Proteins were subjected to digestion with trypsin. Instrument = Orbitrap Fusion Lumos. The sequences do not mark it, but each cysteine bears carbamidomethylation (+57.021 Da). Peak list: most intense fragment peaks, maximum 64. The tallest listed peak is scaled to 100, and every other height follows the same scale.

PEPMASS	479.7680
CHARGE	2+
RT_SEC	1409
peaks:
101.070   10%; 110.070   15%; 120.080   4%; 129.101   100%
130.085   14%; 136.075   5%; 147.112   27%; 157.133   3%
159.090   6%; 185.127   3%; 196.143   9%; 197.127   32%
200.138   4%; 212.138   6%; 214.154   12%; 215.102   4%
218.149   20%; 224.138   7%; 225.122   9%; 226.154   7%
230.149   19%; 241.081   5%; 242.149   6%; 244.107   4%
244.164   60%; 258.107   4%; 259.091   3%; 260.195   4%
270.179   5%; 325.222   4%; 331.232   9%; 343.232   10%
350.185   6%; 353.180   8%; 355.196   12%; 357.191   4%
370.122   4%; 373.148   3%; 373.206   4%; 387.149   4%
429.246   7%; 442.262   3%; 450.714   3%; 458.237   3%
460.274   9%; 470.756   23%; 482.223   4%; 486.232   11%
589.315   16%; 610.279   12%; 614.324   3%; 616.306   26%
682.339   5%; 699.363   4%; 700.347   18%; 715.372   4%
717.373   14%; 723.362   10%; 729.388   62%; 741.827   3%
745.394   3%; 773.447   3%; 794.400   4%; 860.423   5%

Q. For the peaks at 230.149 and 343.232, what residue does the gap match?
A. gap=113.083; residue=leucine or isoleucine (L/I); residue mass=113.084

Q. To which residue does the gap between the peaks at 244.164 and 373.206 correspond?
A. The difference is 129.042, which corresponds to glutamate (E), residue mass 129.043.

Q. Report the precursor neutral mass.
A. Evaluating 2 × (m/z − 1.00728) gives 957.521 Da.

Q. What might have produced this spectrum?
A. TKLGWEPK [very high, 99%]

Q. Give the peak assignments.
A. 129.10: y1-H2O | 729.39: y6 | 244.16: y2 | 147.11: y1 | 616.31: y5 | 230.15: b2 | 130.09: y1-NH3 | 355.20: y3-H2O | 486.23: internal-LGWE | 343.23: b3 | 429.25: y7^2 | 226.15: y2-H2O | 212.14: b2-H2O | 159.09: imm W | 357.19: internal-LGW | 373.21: y3 | 715.37: b6 | 325.22: b3-H2O | 373.15: internal-GWE

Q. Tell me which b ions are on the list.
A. b2, b3 and b6.

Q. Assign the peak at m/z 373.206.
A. Assignment for m/z 373.206: y3, i.e. the last 3 residues (EPK), charge 1+.

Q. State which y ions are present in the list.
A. y1, y2, y3, y5, y6 and y7.